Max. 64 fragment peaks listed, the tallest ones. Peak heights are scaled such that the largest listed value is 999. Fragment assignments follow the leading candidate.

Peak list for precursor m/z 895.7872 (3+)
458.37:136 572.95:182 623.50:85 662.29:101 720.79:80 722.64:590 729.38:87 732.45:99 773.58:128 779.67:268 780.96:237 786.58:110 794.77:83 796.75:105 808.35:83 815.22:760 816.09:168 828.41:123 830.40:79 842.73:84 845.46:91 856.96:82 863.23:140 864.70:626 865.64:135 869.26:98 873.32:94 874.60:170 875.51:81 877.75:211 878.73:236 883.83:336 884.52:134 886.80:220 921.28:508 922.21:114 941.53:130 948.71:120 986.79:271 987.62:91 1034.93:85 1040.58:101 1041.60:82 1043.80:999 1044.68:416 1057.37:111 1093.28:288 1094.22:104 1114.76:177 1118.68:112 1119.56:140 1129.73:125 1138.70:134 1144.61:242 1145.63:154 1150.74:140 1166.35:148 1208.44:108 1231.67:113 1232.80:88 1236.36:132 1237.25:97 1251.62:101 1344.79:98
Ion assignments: 1144.61 -> y9 | 572.95 -> y9++ | 623.50 -> y10++ +T | 722.64 -> y12++ +PT | 779.67 -> y13++ +N | 815.22 -> y14++ +A | 864.70 -> y15++ +V | 921.28 -> y16++ +L | 986.79 -> y17++ +M | 1043.80 -> y18++ +N | 1093.28 -> y19++ +V | 1236.36 -> y22++ +GDN | 845.46 -> b8 | 1057.37 -> b10 +LV | 720.79 -> b14++ | 830.40 -> y6-H2O | 828.41 -> b8-NH3 | 1145.63 -> y9 isotope
Best hit: VDGDNVNMLVANPTTPAQYFHLLR
Conf.: 90%
Not ruled out: none
Modified residues: none
Formula: C119H185N33O36S
Matched intensity: 47%
Backbone bonds with an ion: 11 of 23
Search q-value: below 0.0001

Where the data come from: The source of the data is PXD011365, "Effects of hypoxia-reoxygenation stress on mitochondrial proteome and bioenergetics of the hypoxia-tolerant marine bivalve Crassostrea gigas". The sample derives from Magallana gigas. The sample: material: gill mitochondria; extract: phosphoprotein-enriched mitochondrial proteins. Peptides were generated by digestion with trypsin. Expect fragment mass errors of up to 0.5 m/z.